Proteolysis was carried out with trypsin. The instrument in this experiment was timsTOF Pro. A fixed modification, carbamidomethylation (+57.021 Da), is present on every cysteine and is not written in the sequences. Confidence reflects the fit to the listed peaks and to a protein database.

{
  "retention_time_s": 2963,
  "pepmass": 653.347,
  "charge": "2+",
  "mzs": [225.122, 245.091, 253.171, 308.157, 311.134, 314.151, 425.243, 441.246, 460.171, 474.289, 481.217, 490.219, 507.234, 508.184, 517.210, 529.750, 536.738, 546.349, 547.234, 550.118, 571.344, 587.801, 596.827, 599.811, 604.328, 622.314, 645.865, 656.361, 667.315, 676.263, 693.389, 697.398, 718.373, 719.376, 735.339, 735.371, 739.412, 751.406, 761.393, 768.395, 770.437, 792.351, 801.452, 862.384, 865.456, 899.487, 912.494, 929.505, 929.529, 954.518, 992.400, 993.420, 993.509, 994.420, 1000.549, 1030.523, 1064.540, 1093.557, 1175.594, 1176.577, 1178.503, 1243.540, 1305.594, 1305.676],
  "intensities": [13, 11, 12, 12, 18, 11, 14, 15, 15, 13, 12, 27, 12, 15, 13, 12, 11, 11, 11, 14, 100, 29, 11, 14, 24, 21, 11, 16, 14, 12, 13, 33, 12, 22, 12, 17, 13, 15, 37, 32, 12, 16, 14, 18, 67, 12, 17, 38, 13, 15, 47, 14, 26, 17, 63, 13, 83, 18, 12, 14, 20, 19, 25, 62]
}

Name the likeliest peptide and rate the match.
{"LQAQFM(ox)PLVDK": "99%"}

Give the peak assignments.
474.289 y4+; 571.344 y5+; 718.373 y6+; 865.456 y7+; 993.509 y8+; 1064.540 y9+; 441.246 b4+; 735.339 b6+; 801.452 y7-CH4SO+; 929.505 y8-CH4SO+; 1000.549 y9-CH4SO+; 1175.594 y10-NH3+; 587.801 y10-H2O++; 225.122 b2-NH3+; 1305.676 prec+

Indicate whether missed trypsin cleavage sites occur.
Zero missed sites.

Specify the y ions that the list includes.
y4, y5, y6, y7, y8 and y9.

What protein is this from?
Apolipoprotein A-IV (GSONMT00051732001, A0A060XA94, Oncorhynchus mykiss), residues 157 to 167; the same sequence is also encoded elsewhere (other genes: 6).

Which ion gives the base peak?
Ion y5+ is the peak at m/z 571.344: the last 5 residues (PLVDK), charge 1+.